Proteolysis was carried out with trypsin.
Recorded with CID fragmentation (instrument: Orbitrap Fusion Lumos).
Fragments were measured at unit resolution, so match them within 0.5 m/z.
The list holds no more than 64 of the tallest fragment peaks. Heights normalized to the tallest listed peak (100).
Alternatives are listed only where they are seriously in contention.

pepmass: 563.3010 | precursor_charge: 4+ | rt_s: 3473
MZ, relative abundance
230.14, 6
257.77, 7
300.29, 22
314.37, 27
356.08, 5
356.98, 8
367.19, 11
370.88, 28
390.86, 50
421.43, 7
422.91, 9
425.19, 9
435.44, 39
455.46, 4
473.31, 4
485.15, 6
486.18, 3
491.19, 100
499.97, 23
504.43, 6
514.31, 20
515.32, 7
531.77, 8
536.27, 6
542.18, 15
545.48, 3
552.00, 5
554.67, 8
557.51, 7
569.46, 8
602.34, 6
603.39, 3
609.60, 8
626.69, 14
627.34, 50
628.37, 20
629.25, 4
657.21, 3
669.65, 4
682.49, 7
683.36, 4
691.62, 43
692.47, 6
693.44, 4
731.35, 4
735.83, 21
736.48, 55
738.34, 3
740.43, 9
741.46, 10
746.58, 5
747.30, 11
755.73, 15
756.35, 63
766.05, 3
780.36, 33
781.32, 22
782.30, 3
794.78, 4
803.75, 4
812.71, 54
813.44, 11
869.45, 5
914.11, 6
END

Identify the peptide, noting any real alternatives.
[+229.1629]-HFLLEEDK[+229.1629]PEEPTAH
Probability correct: 99%
Competing matches: none

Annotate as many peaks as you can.
491.19 = b8+++, 756.35 = y11++, 812.71 = y12++, 627.34 = b3, 390.86 = y7++, 691.62 = y10++, 435.44 = b5++, 780.36 = y7, 370.88 = b4++, 314.37 = b3++, 499.97 = b6++, 735.83 = b8++, 514.31 = b2, 628.37 = b3 13C, 542.18 = y12+++, 626.69 = y9++, 367.19 = b1, 740.43 = b4, 425.19 = y4, 569.46 = y8++, 609.60 = b11+++, 257.77 = b2++, 515.32 = b2 13C, 557.51 = b7++, 536.27 = y5-H2O, 869.45 = b5